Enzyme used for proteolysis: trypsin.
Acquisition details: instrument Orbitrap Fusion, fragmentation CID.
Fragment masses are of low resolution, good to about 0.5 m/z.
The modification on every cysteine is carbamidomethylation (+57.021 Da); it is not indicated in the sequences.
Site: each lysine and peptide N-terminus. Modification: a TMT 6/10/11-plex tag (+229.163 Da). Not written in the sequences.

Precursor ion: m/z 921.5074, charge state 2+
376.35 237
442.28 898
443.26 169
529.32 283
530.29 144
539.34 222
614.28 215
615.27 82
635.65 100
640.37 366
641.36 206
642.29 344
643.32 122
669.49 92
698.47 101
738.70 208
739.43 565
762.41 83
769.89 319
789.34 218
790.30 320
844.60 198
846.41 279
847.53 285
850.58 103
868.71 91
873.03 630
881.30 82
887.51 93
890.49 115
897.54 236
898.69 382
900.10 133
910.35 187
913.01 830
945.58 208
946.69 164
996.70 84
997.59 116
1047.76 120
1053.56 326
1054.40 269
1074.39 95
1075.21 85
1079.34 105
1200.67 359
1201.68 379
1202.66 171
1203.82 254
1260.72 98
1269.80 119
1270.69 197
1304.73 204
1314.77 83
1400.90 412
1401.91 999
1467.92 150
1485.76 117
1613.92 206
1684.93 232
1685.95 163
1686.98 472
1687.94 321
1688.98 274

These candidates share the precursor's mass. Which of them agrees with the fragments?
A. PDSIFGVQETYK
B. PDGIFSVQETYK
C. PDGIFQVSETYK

Which one? A, PDSIFGVQETYK. The number of matched b and y ions is 16 for A, 11 for B and 8 for C.

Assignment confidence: 99%
Peak annotations: y1 at 376.35, y2 at 539.34, y3 at 640.37, y5 at 897.54, y6 at 996.70, y7 at 1053.56, y8 at 1200.67, y10 at 1400.90, b2 at 442.28, b3 at 529.32, b4 at 642.29, b5 at 789.34, b6 at 846.41, b7 at 945.58, b9 at 1202.66, b2 13C at 443.26, b4 13C at 643.32, y7 13C at 1054.40